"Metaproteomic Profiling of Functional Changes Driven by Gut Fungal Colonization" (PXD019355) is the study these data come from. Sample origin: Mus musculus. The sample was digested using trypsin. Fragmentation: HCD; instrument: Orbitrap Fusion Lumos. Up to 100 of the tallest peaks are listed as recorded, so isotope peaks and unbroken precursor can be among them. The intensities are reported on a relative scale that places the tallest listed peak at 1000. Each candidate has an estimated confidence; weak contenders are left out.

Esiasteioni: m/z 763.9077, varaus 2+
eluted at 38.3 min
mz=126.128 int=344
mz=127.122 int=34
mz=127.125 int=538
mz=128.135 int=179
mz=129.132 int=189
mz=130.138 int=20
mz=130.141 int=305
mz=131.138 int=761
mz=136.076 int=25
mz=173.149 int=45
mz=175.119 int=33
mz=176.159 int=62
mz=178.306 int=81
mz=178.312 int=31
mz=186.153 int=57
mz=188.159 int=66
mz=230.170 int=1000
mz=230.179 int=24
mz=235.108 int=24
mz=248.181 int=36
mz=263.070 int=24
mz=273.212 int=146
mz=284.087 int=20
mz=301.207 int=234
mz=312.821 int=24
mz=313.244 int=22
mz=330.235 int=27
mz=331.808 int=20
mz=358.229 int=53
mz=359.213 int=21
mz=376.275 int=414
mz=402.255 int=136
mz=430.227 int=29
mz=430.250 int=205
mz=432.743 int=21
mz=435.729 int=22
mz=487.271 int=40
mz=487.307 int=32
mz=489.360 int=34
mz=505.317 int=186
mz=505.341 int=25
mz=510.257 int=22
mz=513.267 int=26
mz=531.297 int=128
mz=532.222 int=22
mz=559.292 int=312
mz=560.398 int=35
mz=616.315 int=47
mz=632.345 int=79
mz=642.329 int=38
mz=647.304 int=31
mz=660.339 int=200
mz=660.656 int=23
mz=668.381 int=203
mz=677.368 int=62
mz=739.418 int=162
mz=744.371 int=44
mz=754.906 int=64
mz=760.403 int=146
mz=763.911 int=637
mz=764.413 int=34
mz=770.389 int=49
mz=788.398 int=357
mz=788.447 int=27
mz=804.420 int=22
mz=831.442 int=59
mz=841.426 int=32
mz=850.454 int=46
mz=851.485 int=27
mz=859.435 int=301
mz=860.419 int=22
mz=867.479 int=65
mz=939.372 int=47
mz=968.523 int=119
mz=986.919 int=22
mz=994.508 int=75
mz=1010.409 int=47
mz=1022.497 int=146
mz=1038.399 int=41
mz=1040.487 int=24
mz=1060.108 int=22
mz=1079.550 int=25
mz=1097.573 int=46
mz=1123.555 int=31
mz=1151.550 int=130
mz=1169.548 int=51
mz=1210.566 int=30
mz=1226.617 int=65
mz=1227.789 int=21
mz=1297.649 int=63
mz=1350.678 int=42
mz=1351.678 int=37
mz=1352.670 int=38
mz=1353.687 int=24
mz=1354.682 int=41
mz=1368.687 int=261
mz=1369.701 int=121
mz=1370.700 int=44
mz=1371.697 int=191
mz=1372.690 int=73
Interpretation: [TMT6plex]-AEETQAYEK[TMT6plex] (99%)
Mods: a TMT 6/10/11-plex tag on the N-terminus and a TMT 6/10/11-plex tag on K9
Molecular formula: C61[13C]8H109N13[15N]2O23
Calculated monoisotopic mass: 1525.8030 Da
Precursor mass error: -1.4 ppm
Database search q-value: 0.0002
Species: Mus musculus
Termini: one end was not made by the enzyme
Stretches of unproven order: none
Peak assignments:
126.128,tag reporter
127.122,tag reporter
127.125,tag reporter
128.135,tag reporter
129.132,tag reporter
130.138,tag reporter
130.141,tag reporter
131.138,tag reporter
136.076,immonium Y
230.170,cleaved tag
235.108,int. AY
273.212,a_1
301.207,b_1
376.275,y_1
402.255,a_2
430.250,b_2
487.307,y_2-H2O
505.317,y_2
531.297,a_3
559.292,b_3
632.345,a_4
642.329,b_4-H2O
660.339,b_4
668.381,y_3
739.418,y_4
754.906,p-H2O²⁺
760.403,a_5
763.911,p²⁺
764.413,p²⁺ M+1
770.389,b_5-H2O
788.398,b_5
831.442,a_6
841.426,b_6-H2O
850.454,y_5-NH3
859.435,b_6
867.479,y_5
968.523,y_6
994.508,a_7
1022.497,b_7
1079.550,y_7-H2O
1097.573,y_7
1151.550,b_8
1226.617,y_8